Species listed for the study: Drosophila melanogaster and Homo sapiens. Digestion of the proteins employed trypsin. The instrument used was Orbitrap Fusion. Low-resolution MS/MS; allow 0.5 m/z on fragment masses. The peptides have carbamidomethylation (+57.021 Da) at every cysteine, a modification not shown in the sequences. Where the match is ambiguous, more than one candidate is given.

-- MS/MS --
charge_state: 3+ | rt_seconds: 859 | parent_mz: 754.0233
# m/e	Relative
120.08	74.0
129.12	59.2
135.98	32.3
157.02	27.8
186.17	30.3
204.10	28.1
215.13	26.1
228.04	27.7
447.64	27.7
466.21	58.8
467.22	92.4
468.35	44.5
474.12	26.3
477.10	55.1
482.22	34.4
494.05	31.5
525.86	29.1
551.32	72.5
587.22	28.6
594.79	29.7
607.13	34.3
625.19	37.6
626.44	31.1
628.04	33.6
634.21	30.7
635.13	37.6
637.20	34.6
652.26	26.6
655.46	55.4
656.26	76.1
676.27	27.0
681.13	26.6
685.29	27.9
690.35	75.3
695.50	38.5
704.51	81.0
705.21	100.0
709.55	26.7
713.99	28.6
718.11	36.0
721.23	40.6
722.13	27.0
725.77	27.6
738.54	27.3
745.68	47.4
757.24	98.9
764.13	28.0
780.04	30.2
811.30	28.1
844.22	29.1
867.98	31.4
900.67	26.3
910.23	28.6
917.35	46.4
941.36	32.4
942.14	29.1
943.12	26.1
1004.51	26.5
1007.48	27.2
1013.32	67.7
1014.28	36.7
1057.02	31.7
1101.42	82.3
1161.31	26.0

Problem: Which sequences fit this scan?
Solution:
1. LEEHQSSTCSPSNLNVTATGK: firm, 99%

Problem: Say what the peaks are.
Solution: 204.10: y(2), 477.10: y(5), 551.32: y(11) 2+, 594.79: y(12) 2+, 637.20: b(5), 690.35: y(7), 725.77: y(14) 2+, 811.30: b(7), 917.35: y(9), 1004.51: y(10), 1101.42: y(11)

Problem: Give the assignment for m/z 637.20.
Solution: Peak m/z 637.20 -> b(5): the first 5 residues (LEEHQ), charge 1+.

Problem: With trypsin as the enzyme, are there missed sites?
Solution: Count: 0.

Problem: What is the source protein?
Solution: Protein HIRA homolog (Hira, O17468, Drosophila melanogaster), residues 536 to 556.

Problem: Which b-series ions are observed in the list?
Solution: b5 and b7.